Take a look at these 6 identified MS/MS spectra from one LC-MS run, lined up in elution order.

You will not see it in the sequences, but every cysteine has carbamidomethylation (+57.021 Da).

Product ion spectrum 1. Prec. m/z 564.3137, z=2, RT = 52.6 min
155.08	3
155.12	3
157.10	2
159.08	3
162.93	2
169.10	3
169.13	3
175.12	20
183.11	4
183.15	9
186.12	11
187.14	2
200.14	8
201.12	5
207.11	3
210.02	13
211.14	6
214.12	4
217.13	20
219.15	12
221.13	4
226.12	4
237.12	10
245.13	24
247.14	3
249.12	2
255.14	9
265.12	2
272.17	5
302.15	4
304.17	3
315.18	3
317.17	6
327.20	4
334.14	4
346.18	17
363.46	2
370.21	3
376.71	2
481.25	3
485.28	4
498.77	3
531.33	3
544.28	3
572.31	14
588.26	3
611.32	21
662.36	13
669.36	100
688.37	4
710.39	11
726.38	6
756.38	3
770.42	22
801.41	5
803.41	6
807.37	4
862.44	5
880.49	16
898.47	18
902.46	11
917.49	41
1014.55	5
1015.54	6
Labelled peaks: [(157.10, "int GV"), (175.12, "y1"), (183.15, "a2"), (211.14, "b2"), (214.12, "int GGV"), (217.13, "int PF-CO"), (221.13, "int FT-CO"), (245.13, "int PF"), (249.12, "int FT"), (255.14, "y2-NH3"), (272.17, "y2"), (346.18, "int PFT"), (376.71, "y8-H2O^2"), (485.28, "y5"), (498.77, "y10-H2O^2"), (572.31, "y6"), (669.36, "y7"), (770.42, "y8"), (917.49, "y9"), (1014.55, "y10")]
Candidate: IPFTPSGGVPR
Probability: 99%

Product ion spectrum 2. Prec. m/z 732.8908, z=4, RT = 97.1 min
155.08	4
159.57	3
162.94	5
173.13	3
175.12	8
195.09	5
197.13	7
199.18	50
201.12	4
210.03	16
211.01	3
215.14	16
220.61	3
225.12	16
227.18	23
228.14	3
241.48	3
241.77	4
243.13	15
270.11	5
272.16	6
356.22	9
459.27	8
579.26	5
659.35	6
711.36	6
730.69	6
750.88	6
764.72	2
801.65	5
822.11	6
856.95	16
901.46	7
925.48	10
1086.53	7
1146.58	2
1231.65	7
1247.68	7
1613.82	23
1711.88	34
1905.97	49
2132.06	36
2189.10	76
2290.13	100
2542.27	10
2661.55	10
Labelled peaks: [(155.08, "int GP"), (173.13, "int LS-CO"), (175.12, "y1"), (195.09, "int GH"), (197.13, "int IT-H2O"), (199.18, "a2"), (201.12, "int LS"), (215.14, "int IT"), (225.12, "int LE-H2O"), (227.18, "b2"), (243.13, "int LE"), (272.16, "int GIT"), (356.22, "b3"), (459.27, "y4"), (659.35, "y6"), (711.36, "y19^3"), (901.46, "y8"), (1086.53, "y20-NH3^2"), (1711.88, "y15"), (1905.97, "y17"), (2132.06, "y19"), (2189.10, "y20"), (2290.13, "y21")]
Candidate: ILELGITGPEGHVLSRPEELEAEAVNR
Probability: 90%

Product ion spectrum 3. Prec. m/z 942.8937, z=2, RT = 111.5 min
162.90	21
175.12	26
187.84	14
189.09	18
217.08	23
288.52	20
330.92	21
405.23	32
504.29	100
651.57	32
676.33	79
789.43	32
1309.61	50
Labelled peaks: [(175.12, "y1"), (189.09, "a2"), (217.08, "b2"), (405.23, "y3"), (504.29, "y4"), (676.33, "y6"), (789.43, "y7"), (1309.61, "y11")]
Candidate: SEEDDFDEELGDVMVR
Probability: 90%

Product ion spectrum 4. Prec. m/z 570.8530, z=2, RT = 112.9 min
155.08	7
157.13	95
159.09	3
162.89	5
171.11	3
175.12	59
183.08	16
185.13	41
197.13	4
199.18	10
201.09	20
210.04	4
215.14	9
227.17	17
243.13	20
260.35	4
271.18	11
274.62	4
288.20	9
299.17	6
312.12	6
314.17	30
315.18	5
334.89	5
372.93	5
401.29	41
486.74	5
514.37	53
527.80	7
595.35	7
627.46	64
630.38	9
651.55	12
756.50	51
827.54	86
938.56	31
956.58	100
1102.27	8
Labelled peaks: [(157.13, "a2"), (175.12, "y1"), (183.08, "int EA-H2O"), (185.13, "b2"), (199.18, "int LL-CO"), (201.09, "int EA"), (215.14, "int LE-CO"), (227.17, "int LL"), (243.13, "int LE"), (271.18, "y2-NH3"), (288.20, "y2"), (314.17, "b3"), (401.29, "y3"), (514.37, "y4"), (627.46, "y5"), (756.50, "y6"), (827.54, "y7"), (938.56, "y8-H2O"), (956.58, "y8")]
Candidate: ALEAELLLLR
Probability: 99%

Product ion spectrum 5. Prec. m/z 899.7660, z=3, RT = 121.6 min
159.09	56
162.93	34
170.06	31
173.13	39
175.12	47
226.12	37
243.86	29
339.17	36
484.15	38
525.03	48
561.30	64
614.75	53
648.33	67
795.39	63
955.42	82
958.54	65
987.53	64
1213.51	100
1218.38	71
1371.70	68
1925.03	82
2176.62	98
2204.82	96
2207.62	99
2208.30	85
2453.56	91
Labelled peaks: [(159.09, "imm. W"), (175.12, "y1"), (561.30, "y5"), (648.33, "y6"), (795.39, "y7"), (955.42, "y8"), (1213.51, "y10"), (1371.70, "b13")]
Candidate: WKPSTLSGVSEQAIEECFSSLGER
Probability: 90%

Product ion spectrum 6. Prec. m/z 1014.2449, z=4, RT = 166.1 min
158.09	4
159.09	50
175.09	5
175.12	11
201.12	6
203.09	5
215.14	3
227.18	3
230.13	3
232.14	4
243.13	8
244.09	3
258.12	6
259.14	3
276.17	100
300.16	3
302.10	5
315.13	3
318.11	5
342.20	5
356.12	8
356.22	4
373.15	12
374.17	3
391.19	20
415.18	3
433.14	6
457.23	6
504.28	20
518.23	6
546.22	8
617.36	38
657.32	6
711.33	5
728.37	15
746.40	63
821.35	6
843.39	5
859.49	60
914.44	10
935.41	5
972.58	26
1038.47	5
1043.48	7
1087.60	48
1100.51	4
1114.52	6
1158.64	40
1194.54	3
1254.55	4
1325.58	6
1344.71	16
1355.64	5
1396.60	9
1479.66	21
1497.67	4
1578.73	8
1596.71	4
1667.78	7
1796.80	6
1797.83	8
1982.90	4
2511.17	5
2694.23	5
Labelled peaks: [(158.09, "y1-NH3"), (159.09, "imm. W"), (175.09, "a2"), (175.12, "y1"), (201.12, "int TV"), (203.09, "b2"), (215.14, "int LE-CO"), (227.18, "int LI"), (230.13, "int AW-CO"), (243.13, "int LE"), (244.09, "int NE"), (258.12, "int AW"), (259.14, "y2-NH3"), (276.17, "y2"), (300.16, "int VAE"), (302.10, "int ADD"), (315.13, "int NEA"), (318.11, "b3"), (342.20, "int DLI"), (356.22, "int LLE"), (373.15, "int WAD"), (374.17, "y3-NH3"), (391.19, "y3"), (415.18, "int ADDL"), (433.14, "b4"), (457.23, "int DDLI"), (504.28, "y4"), (518.23, "a5"), (546.22, "b5"), (617.36, "y5"), (746.40, "y6"), (859.49, "y7"), (972.58, "y8"), (1038.47, "b10"), (1087.60, "y9"), (1158.64, "y10"), (1254.55, "b12"), (1325.58, "b13"), (1344.71, "y11"), (1355.64, "b26^2"), (1479.66, "b15-H2O"), (1497.67, "b15"), (1578.73, "b16-H2O"), (1667.78, "b17"), (1796.80, "b18"), (1982.90, "b19")]
Candidate: MADDLINAGHTDAATVAEWKDGLNEAWADLLELIDTR
Probability: 99%

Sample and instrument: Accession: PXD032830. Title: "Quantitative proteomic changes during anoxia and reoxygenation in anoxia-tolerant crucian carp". Sample details: organism: Carassius carassius. The peptides come from proteins digested with trypsin. MS used: Q Exactive.